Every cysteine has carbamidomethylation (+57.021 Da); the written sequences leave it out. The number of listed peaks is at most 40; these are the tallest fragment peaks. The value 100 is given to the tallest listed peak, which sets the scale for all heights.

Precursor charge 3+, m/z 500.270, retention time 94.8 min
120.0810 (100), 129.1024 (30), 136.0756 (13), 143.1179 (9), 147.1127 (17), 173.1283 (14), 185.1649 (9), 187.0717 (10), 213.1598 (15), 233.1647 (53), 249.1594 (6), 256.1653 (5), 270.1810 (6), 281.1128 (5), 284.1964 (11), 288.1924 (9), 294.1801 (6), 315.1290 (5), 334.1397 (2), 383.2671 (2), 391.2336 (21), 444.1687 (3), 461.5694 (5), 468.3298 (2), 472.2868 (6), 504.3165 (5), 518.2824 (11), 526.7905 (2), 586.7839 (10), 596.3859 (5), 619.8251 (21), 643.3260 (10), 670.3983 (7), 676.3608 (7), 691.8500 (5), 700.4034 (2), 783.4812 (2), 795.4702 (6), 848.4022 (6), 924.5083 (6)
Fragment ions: {"147.1127": "y1+", "294.1801": "y2+", "391.2336": "y3+", "504.3165": "y4+", "795.4702": "y6+", "924.5083": "y7+", "526.7905": "y8++", "619.8251": "y10++", "676.3608": "y11++", "129.1024": "y1-H2O+", "518.2824": "y8-NH3++", "233.1647": "a2+", "187.0717": "int GE", "315.1290": "int GEQ", "444.1687": "int GEQE", "120.0810": "F immonium", "136.0756": "Y immonium"}
Candidates: {"FIGEQEYKLPFK": "99%"}
PTMs: none
Bond coverage: 9 of 11
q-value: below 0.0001
Source protein: Galectin (lec-5, G5EFI4)
Position in protein: 32-43
Species: Caenorhabditis elegans
Measured neutral mass: 1497.788 Da
Order taken from the database: G3-E4, Y7-K8

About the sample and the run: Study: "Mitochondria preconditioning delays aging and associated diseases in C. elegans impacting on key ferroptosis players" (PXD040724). Material from Caenorhabditis elegans was analysed. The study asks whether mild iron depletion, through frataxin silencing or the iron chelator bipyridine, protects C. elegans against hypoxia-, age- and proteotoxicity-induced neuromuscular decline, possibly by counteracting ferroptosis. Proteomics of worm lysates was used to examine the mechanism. Experimental condition: material: whole worms; extract: tryptic digest of worm lysate. Proteins were proteolysed with trypsin. These spectra were measured on Q Exactive.